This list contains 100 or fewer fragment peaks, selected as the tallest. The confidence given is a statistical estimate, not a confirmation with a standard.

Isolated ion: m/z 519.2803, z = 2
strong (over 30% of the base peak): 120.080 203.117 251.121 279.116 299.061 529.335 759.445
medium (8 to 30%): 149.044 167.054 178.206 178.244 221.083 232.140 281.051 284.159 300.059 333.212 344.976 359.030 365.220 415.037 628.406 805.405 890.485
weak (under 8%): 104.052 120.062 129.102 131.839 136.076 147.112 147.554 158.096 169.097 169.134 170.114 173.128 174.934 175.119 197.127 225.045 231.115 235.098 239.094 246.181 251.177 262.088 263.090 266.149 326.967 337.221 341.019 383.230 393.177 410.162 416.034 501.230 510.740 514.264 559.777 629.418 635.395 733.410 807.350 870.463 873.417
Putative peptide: FMMVPVSVK [high, 99%]
Calculated monoisotopic mass: 1036.5449 Da | Intensity explained: 48% | Bond coverage: 7 of 8 | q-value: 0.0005 | Neutral mass: 1036.546 Da | Order not fixed by the main ion series: P5-V6
Marked peaks: Imm-M 104.052, Imm-F 120.080, y1-H2O 129.102, y1 147.112, int(VP-CO) 169.134, int(VP) 197.127, int(MV) 231.115, y2 246.181, a2 251.121, int(MM) 263.090, int(PVS-H2O) 266.149, b2 279.116, int(PVS) 284.159, y3 333.212, int(VPVS) 383.230, b3 410.162, y5 529.335, y6 628.406, y7 759.445, y8 890.485

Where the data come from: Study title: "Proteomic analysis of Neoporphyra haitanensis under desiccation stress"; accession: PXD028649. Sample species: Pyropia haitanensis. Digestion protease: trypsin. Fragment spectra were generated by HCD and measured on Orbitrap Fusion Lumos.